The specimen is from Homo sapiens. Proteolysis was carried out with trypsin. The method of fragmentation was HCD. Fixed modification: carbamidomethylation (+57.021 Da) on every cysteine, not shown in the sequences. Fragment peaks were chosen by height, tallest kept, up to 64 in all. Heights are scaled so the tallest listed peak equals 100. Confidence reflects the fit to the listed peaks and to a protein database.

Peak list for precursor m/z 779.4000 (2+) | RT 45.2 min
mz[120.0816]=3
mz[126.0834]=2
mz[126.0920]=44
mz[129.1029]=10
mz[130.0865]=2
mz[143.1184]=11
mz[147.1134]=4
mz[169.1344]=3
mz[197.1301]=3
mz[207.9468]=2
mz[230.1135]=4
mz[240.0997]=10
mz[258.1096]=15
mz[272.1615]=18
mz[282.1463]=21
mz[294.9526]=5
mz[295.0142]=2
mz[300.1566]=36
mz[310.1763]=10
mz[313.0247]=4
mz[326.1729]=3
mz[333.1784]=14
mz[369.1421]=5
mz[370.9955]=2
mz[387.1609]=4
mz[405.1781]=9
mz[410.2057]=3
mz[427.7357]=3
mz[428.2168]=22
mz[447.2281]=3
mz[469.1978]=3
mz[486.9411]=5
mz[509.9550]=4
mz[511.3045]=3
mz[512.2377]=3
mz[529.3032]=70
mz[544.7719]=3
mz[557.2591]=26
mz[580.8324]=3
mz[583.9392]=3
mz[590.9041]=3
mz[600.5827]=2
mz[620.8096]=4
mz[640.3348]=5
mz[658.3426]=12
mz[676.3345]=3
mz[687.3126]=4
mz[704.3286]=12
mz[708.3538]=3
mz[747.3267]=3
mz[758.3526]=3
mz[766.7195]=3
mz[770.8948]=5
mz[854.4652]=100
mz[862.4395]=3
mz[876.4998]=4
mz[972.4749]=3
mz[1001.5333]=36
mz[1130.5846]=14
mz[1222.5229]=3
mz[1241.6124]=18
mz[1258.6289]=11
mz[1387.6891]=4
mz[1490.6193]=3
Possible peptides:
- K(ac)EQEFPVEPVGEK (confidence 55%)
- (ac)-KEQEFPVEPVGEK (confidence 45%)
Protein: Rho-associated protein kinase 2 (ROCK2, O75116) | Protein's organism: Homo sapiens | Observed mass: 1556.785 Da
Peak assignments (first sequence): 120.0816 = imm(F), 126.0920 = imm(K(ac)-NH3), 129.1029 = y1-H2O, 130.0865 = y1-NH3, 143.1184 = a1, 147.1134 = y1, 169.1344 = int. PV-CO, 197.1301 = int. PV, 230.1135 = int. EQ-CO, 240.0997 = int. EQ-H2O, 258.1096 = int. EQ, 272.1615 = a2, 282.1463 = b2-H2O, 300.1566 = b2, 326.1729 = int. PVE, 333.1784 = y3, 405.1781 = int. QEF, 410.2057 = b3-H2O, 427.7357 = y8 2+, 428.2168 = b3, 529.3032 = y5, 557.2591 = b4, 640.3348 = y6-H2O, 658.3426 = y6, 676.3345 = a5, 704.3286 = b5, 854.4652 = y8, 1001.5333 = y9, 1130.5846 = y10, 1241.6124 = y11-NH3, 1258.6289 = y11, 1387.6891 = y12